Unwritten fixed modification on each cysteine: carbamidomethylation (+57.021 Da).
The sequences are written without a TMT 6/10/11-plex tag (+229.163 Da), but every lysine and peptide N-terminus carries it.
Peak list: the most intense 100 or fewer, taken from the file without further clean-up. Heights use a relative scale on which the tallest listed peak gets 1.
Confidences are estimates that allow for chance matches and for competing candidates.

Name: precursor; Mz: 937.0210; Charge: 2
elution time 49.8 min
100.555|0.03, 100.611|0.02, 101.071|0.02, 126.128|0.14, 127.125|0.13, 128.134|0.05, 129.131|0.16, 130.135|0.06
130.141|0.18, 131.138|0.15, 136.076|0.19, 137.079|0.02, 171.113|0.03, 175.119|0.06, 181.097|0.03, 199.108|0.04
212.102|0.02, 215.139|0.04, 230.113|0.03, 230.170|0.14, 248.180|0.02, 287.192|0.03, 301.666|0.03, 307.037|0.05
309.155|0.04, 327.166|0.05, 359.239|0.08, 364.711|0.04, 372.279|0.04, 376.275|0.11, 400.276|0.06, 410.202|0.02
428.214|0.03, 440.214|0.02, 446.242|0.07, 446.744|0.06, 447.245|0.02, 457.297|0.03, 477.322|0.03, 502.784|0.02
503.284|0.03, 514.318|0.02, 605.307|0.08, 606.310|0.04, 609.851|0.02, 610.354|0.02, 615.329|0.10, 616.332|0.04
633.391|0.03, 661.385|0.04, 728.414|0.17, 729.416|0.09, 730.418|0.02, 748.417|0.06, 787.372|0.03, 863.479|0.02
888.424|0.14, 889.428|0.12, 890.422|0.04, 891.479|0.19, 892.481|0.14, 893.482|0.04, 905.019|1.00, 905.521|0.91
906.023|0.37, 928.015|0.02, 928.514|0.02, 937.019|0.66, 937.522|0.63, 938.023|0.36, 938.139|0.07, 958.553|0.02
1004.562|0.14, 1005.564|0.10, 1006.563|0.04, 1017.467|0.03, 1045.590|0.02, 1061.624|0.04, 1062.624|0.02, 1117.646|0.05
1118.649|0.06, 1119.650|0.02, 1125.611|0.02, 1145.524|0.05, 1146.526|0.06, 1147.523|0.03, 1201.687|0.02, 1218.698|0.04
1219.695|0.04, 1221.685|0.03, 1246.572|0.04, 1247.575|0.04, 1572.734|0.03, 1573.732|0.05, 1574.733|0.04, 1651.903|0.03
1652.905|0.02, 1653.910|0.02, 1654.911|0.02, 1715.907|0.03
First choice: GIGGFSPLSGFM(+15.99)TK
Estimated confidence: 90%
Competing matches: none
Chemical formula: C80[13C]8H139N17[15N]2O23S | Calculated monoisotopic mass: 1872.0221 Da | Error: +2.9 ppm | Share of listed intensity explained: 61% | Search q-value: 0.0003 | Protein match: sulfate adenylyltransferase (sat, A0A6P1ZKR7) | Location: 50-63 | Neutral mass: 1872.027 Da | Residues the ladder does not order: P7-L8, G10-M12
Peak annotations: reporter ion at 126.128, reporter ion at 127.125, reporter ion at 128.134, reporter ion at 129.131, reporter ion at 130.135, reporter ion at 130.141, reporter ion at 131.138, cleaved tag at 230.170, b1 at 287.192, a2 at 372.279, y1 at 376.275, b2 at 400.276, b3 at 457.297, y2 at 477.322, b4 at 514.318, a5 at 633.391, b5 at 661.385, b6 at 748.417, prec-CH4SO 2+ at 905.019, prec-CH4SO 2+ isotope at 905.521, prec-CH4SO 2+ 2nd isotope at 906.023, prec-H2O 2+ at 928.015, prec-H2O 2+ isotope at 928.514, prec 2+ at 937.019, prec 2+ isotope at 937.522, prec 2+ 2nd isotope at 938.023, b8 at 958.553, b9 at 1045.590, y8-CH4SO at 1061.624, y8-CH4SO isotope at 1062.624, y8 at 1125.611

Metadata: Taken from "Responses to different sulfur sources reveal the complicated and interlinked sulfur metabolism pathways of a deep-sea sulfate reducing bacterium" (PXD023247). The analysed material came from Oceanidesulfovibrio marinus. Sample conditions: run type: fraction series; strain: CS1; material: cells. The protease used was trypsin. MS instrument: Q Exactive Plus | fragmentation: HCD.